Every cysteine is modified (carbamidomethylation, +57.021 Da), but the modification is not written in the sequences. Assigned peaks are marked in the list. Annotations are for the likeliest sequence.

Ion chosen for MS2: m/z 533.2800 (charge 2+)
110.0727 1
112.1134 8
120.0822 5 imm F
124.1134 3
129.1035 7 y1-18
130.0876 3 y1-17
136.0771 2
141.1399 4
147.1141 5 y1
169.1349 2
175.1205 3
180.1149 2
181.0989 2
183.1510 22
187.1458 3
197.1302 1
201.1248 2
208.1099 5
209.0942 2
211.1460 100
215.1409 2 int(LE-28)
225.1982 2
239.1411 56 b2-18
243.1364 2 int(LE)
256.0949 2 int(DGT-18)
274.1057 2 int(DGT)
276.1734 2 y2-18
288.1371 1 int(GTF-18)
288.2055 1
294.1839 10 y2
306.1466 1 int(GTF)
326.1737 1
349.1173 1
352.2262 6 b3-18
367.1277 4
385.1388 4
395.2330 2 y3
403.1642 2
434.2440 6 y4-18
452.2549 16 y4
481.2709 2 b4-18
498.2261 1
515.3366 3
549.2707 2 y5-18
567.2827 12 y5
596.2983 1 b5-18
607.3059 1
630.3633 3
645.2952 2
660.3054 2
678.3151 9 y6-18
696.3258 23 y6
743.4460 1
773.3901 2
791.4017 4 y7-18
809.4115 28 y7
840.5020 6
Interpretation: (ac)-TLLEDGTFK
Assignment confidence: 99%
Could also be: none
Molecular formula: C48H76N10O17; Calculated mass: 1064.5390 Da; Intensity explained: 51%; Organism: Homo sapiens; Measured neutral mass: 1064.545 Da

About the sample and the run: The sample material stems from Homo sapiens. The proteins underwent trypsin digestion. For these spectra the fragmentation method was HCD.